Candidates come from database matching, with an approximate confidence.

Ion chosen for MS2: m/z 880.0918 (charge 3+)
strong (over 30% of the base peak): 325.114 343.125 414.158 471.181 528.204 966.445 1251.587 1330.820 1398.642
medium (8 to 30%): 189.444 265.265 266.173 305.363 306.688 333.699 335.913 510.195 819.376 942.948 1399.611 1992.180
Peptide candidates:
#1 [Gln->pyro-Glu]-QSSGAGGLLGAASSIFGEVFGNDEKEK (0.90)
Mods: cyclisation to pyroglutamate on the N-terminus
Calculated mass: 2637.2558 Da
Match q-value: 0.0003
Protein: NIMA-interacting protein TinC (BJF96_g4267, A0A2J8D4H3)
Protein positions: 642-668
Ions assigned: 819.376 = y(7) | 966.445 = y(8) | 1251.587 = y(11) | 1398.642 = y(12) | 942.948 = y(18)(2+) | 343.125 = b(4) | 414.158 = b(5) | 471.181 = b(6) | 528.204 = b(7) | 325.114 = b(4)-H2O | 510.195 = b(7)-H2O

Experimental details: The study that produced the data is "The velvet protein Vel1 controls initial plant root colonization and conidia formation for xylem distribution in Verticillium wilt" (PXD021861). The biological source of the sample is Verticillium dahliae JR2. The peptides result from digestion with trypsin. The peptides were measured on Q Exactive HF. Fragment peaks have been charge-reduced to 1+ wherever their charge could be determined.